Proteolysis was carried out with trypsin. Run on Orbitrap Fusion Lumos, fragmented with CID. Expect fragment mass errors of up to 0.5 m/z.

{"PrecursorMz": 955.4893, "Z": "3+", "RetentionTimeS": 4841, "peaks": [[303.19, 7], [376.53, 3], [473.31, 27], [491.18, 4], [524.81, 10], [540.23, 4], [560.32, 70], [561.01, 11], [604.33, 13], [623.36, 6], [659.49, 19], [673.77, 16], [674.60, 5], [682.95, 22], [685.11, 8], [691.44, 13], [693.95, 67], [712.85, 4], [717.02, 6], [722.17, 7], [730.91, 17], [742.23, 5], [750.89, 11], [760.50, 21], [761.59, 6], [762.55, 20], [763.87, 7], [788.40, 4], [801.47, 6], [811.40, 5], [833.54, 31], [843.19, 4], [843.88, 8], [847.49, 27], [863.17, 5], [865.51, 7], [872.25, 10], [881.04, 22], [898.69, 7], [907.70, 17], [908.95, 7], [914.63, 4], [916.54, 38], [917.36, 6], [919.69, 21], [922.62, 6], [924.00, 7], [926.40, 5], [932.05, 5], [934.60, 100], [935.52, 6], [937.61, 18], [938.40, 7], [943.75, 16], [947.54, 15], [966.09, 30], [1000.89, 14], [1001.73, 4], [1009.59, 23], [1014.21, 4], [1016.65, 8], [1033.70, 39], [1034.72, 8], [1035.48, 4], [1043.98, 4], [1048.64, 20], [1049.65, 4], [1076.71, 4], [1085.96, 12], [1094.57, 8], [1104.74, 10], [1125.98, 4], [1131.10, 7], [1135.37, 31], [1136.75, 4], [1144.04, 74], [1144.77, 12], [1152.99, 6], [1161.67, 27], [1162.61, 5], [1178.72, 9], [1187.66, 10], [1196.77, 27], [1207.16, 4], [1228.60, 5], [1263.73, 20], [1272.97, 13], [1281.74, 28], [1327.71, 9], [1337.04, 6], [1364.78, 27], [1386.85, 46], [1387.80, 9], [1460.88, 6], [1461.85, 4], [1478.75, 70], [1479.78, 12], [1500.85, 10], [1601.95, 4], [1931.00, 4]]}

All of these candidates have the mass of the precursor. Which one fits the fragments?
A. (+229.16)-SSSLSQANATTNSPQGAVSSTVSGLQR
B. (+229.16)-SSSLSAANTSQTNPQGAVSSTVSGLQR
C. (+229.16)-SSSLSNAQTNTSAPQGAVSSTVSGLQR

The answer is B.

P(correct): 99%
Labelled peaks: 303.19 y2+; 473.31 y4+ or b3-H2O+; 524.81 b9++; 560.32 y5+; 604.33 b4+; 659.49 y6+; 682.95 b12++; 685.11 y14-H2O++; 691.44 b5+; 693.95 y14++; 730.91 b13-H2O++; 750.89 y15++; 760.50 y7+; 761.59 y7+ isotope; 762.55 b6+; 788.40 b14++; 801.47 y16++; 833.54 b7+; 847.49 y8+; 865.51 y17++; 872.25 b16-H2O++; 881.04 b16++; 907.70 b17-H2O++; 908.95 y18++; 916.54 b17++; 934.60 y9+; 935.52 y9+ isotope; 947.54 b8+; 966.09 b18++; 1009.59 b19++; 1016.65 y20++ or y10-NH3+; 1033.70 y10+; 1034.72 y10+ isotope; 1048.64 b9+; 1049.65 b9+ isotope; 1094.57 b21-H2O++; 1104.74 y11+; 1131.10 y23++; 1144.04 b22-H2O++; 1161.67 y12+; 1162.61 y12+ isotope; 1178.72 y24-H2O++; 1187.66 y24++ or b23-H2O++; 1196.77 b23++; 1263.73 b11+; 1272.97 b25-H2O++; 1281.74 b25++; 1364.78 b12+; 1386.85 y14+; 1387.80 y14+ isotope; 1460.88 b13-H2O+; 1461.85 b13-H2O+ isotope; 1478.75 b13+; 1479.78 b13+ isotope; 1500.85 y15+; 1601.95 y16+; 1931.00 b18+